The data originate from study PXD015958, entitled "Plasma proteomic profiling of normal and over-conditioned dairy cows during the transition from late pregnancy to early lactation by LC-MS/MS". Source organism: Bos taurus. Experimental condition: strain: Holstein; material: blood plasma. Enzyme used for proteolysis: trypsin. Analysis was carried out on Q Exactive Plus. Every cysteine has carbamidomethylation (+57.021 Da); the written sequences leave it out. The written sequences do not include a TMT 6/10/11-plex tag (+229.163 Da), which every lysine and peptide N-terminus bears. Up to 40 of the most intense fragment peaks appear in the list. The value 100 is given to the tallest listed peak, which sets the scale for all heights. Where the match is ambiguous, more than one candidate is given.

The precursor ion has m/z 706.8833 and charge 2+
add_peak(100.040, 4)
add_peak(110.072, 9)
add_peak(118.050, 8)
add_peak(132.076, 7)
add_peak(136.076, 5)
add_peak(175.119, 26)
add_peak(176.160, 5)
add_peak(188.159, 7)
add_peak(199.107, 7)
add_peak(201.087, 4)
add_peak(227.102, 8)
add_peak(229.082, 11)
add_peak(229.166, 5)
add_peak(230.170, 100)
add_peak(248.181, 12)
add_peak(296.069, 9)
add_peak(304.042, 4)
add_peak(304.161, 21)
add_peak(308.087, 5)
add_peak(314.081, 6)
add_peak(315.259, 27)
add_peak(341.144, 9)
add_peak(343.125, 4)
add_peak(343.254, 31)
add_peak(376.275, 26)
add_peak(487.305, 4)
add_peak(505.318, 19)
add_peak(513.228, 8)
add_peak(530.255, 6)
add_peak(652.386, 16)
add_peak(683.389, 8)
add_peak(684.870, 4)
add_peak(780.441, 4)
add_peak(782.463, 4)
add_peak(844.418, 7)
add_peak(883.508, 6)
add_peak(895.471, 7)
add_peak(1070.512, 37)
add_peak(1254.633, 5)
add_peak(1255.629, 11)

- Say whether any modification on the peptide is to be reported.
  Nope.

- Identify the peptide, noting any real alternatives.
  LPENVTPEER
How sure: very strong

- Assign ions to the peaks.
  y1: 175.12
y2: 304.16
y4: 530.26
y7: 844.42
y9: 1070.51
b1: 343.25
b4: 683.39
b5: 782.46
b6: 883.51
y4-NH3: 513.23
a1: 315.26
internal PEN: 341.14
intact tag: 230.17